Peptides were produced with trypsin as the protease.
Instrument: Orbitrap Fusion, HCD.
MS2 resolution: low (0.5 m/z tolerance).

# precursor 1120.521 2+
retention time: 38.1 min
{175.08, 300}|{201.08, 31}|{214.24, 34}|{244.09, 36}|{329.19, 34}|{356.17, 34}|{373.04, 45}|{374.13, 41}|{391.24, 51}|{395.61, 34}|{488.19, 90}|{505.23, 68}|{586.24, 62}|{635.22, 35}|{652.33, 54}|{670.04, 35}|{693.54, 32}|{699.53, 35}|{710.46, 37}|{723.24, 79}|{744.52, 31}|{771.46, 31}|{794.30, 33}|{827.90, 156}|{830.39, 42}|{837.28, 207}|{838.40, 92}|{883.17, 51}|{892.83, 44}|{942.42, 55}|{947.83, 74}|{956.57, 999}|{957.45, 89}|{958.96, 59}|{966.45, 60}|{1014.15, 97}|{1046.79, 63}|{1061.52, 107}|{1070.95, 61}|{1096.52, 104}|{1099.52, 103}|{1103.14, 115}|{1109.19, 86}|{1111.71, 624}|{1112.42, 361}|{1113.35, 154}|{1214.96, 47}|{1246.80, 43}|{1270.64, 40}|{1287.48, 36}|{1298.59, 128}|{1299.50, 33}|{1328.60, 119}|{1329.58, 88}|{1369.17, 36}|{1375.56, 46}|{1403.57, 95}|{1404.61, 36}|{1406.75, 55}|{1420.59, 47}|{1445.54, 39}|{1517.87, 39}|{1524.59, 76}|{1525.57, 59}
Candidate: VNDQEISRGQFENAFNSER (99%)
Molecular formula: C93H142N30O35; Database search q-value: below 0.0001; Precursor neutral mass: 2239.027 Da
Assigned peaks:
| m/z | ion |
|---|---|
| 175.08 | y1 |
| 329.19 | b3 |
| 373.04 | y3-H2O |
| 391.24 | y3 |
| 488.19 | y4-NH3 |
| 505.23 | y4 |
| 586.24 | b5 |
| 635.22 | y5-NH3 |
| 652.33 | y5 |
| 723.24 | y6 |
| 771.46 | y13^2 |
| 827.90 | y14^2 |
| 837.28 | y7 |
| 838.40 | y7+i |
| 942.42 | b8 |
| 956.57 | y16^2 |
| 966.45 | y8 |
| 1014.15 | y17^2 |
| 1070.95 | y18^2 |
| 1099.52 | a10 |
| 1111.71 | precursor-H2O^2 |
| 1112.42 | precursor-NH3^2 |
| 1298.59 | y11 |
| 1299.50 | y11+i |
| 1375.56 | a12 |
| 1403.57 | b12 |
| 1404.61 | b12+i |
| 1524.59 | y13-NH3 |
| 1525.57 | y13-NH3+i |